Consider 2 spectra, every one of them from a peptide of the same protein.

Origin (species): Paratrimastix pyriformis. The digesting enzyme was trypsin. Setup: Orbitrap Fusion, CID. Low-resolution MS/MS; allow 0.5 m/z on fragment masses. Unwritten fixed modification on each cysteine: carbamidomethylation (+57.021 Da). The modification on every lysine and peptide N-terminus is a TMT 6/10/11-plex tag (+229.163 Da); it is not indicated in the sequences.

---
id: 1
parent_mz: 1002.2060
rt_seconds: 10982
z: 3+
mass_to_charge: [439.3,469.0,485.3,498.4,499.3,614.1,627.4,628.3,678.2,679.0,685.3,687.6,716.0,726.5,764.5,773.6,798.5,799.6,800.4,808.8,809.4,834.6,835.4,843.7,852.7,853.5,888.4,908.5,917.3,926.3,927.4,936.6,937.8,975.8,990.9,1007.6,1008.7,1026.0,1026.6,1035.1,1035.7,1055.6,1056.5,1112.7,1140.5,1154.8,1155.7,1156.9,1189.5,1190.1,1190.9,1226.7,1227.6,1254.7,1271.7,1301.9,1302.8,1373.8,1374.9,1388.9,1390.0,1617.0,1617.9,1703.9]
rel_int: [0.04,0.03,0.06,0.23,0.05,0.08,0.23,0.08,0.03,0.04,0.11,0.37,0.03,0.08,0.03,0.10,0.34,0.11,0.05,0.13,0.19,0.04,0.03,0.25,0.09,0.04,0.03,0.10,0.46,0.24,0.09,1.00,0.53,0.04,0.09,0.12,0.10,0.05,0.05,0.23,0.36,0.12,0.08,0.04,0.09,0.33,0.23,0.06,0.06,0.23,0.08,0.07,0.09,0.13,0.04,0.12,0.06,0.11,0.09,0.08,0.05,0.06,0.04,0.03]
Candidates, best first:
1. AAIEAIQEGNFGDASFFAPIVEPLLR: 99%
Interpreted peaks: y8++ = 469.0, b3 = 485.3, y4 = 498.4, y4 isotope = 499.3, b10++ or b4 = 614.1, y5 = 627.4, y5 isotope = 628.3, b5 = 685.3, b11++ = 687.6, y6 = 726.5, b13-H2O++ = 764.5, b13++ = 773.6, b6 = 798.5, b6 isotope = 799.6, b14++ = 808.8, b15-H2O++ = 843.7, b15++ = 852.7, b7-H2O = 908.5, b16-H2O++ = 917.3, b16++ or b7 = 926.3, y8 = 936.6, y8 isotope = 937.8, y18++ = 975.8, y9 = 1007.6, b18-H2O++ = 1026.0, b18++ = 1035.1, b8 = 1055.6, b8 isotope = 1056.5, b9 = 1112.7, b20++ = 1140.5, y10 = 1154.8, y10 isotope = 1155.7, b21++ = 1189.5, b10 = 1226.7, y11 = 1301.9, b11 = 1373.8, b11 isotope = 1374.9, y12 = 1388.9, y12 isotope = 1390.0, b14 = 1617.0, b14 isotope = 1617.9, b15 = 1703.9

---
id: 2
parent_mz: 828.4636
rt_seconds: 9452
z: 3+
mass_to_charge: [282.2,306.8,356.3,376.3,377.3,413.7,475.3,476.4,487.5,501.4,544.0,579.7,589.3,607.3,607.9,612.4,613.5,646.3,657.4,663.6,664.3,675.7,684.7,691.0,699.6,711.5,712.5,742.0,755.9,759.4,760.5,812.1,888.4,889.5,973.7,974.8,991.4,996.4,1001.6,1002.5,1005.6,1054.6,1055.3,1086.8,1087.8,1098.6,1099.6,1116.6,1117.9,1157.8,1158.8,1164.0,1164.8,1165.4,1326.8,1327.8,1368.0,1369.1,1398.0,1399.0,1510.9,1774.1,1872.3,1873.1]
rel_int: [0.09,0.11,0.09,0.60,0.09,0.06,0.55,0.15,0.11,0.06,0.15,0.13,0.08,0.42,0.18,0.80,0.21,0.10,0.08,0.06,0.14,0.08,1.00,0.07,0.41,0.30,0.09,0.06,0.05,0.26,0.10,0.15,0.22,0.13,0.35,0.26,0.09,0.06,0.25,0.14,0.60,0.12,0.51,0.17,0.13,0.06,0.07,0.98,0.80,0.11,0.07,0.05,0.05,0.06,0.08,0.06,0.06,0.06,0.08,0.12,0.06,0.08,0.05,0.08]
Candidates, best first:
1. NNMGIEIDPLALFDVHVK: 99%
Interpreted peaks: y3++ = 306.8, y4++ = 356.3, y1 = 376.3, y1 isotope = 377.3, y5++ = 413.7, y2 = 475.3, y2 isotope = 476.4, y6++ = 487.5, b7++ = 501.4, y7++ = 544.0, y8++ = 579.7, b3 = 589.3, b9++ = 607.3, y3 = 612.4, y3 isotope = 613.5, b4 = 646.3, b10++ = 664.3, y10++ = 684.7, b11++ = 699.6, y4 = 711.5, y4 isotope = 712.5, y11++ = 742.0, b12++ = 755.9, b5 = 759.4, b5 isotope = 760.5, b6 = 888.4, b6 isotope = 889.5, y6 = 973.7, y6 isotope = 974.8, b7 = 1001.6, b7 isotope = 1002.5, b17++ = 1054.6, y7 = 1086.8, y7 isotope = 1087.8, b8-H2O = 1098.6, b8-NH3 = 1099.6, b8 = 1116.6, y8 = 1157.8, y8 isotope = 1158.8, b10 = 1326.8, b10 isotope = 1327.8, y10 = 1368.0, y10 isotope = 1369.1, b12 = 1510.9

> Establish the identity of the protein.
Alpha-1,4 glucan phosphorylase (PAPYR_3115, A0ABQ8UUU0).

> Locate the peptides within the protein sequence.
NNMGIEIDPLALFDVHVK (606-623), AAIEAIQEGNFGDASFFAPIVEPLLR (778-803).

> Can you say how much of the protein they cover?
5%, that is 44 of 891 residues.